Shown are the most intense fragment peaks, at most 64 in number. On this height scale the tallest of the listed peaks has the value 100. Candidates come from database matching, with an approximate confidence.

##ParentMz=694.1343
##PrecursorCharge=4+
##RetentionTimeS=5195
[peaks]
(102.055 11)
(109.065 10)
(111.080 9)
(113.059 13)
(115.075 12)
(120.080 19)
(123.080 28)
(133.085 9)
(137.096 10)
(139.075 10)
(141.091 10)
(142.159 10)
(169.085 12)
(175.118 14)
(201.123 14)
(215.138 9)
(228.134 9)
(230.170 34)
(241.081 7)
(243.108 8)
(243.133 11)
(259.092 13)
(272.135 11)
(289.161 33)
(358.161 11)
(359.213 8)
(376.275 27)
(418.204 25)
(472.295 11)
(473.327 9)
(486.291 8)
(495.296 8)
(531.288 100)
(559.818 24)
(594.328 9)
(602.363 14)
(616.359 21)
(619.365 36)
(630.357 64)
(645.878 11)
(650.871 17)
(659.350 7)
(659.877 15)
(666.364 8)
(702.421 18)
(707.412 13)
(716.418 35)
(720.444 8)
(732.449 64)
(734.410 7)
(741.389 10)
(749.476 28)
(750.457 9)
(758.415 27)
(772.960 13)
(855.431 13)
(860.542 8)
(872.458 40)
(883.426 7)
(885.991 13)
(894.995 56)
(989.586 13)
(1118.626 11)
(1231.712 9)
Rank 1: ELFLK(+229.16)EEISLLEDLNQVIENR, very strong
Modified residues: a TMT 6/10/11-plex tag on K5; Elemental formula: C121[13C]4H206N29[15N]O40; Protein match: Sarcalumenin (Srl, Q7TQ48); Organism: Mus musculus; Residues the ladder does not order: E1-L2, F3-K5, E12-D13
Peak annotations:
  531.288 y4
  630.357 y5
  894.995 b13^2
  872.458 y7
  716.418 b10^2
  230.170 intact tag
  289.161 y2
  758.415 y6
  418.204 y3
  559.818 b7^2
  616.359 b8^2
  120.080 immonium F
  650.871 b9-H2O^2
  659.877 b9^2
  201.123 IS internal
  175.118 y1
  885.991 b13-H2O^2
  855.431 y7-NH3
  989.586 b6
  707.412 b10-H2O^2
  772.960 b11^2
  259.092 EE internal
  102.055 a1
  1118.626 b7
  358.161 LED internal
  272.135 y2-NH3
  243.133 b2
  741.389 y6-NH3
  215.138 a2
  1231.712 b8
  228.134 LN internal
  860.542 b5
  486.291 b6-H2O^2
  495.296 b6^2
  243.108 NQ internal
  241.081 EE-H2O internal

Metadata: Biological source: Mus musculus. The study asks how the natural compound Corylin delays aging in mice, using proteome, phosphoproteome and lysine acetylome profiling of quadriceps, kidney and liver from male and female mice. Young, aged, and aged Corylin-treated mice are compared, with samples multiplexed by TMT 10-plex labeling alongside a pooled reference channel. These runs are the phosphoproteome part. The sample: strain: C57BL/6J; material: quadriceps muscle; extract: TiO2 phosphopeptide enrichment (acetyl-lysine flow-through); sex: female; mixed groups: young, aged, aged + Corylin, pooled reference. The proteins had been digested by trypsin. These spectra were measured on Orbitrap Fusion Lumos.